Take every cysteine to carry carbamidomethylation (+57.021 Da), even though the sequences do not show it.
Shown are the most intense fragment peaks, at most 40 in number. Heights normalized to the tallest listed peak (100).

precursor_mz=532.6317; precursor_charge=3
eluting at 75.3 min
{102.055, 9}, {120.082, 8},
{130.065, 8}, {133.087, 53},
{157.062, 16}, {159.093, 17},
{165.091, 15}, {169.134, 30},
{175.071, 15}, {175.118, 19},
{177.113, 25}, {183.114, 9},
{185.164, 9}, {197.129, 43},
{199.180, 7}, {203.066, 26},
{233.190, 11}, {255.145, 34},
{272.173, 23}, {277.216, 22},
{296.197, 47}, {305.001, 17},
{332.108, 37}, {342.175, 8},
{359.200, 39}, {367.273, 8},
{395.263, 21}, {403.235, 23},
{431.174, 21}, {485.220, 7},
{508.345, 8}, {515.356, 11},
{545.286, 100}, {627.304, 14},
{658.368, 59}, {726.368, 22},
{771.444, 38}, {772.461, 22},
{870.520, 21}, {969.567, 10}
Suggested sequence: SDEVPVVVLLWSPR
Certainty: 99%
Formula: C74H118N18O21 | Explained intensity: 69% | Backbone bonds with an ion: 11 of 13 | Source protein: Uncharacterized protein Rv1324 (Rv1324, P9WG61) | Protein positions: 61-74 | Taxon: Mycobacterium tuberculosis | Measured neutral mass: 1594.873 Da | Order taken from the database: S1-D2, P5-V6
Fragment annotation:
y4: 545.286
y5: 658.368
int. VPV: 296.197
int. VP: 197.129
y3: 359.200
y6: 771.444
b3: 332.108
y2-17: 255.145
int. VP-28: 169.134
b2: 203.066
y2: 272.173
b7: 726.368
b4: 431.174
y7: 870.520
int. VPVV: 395.263
y1: 175.118
Imm-W: 159.093
a2: 175.071
b6: 627.304
Imm-E: 102.055
y3-17: 342.175

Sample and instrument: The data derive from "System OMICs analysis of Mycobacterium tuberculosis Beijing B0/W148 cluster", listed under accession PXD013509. Biological source: Mycobacterium tuberculosis. Experimental condition: material: cells; medium: Middlebrook 7H9 with OADC; extract: whole-cell lysate, in-gel trypsin digest. Protein digestion was performed with trypsin. Mass spectrometer: Q Exactive.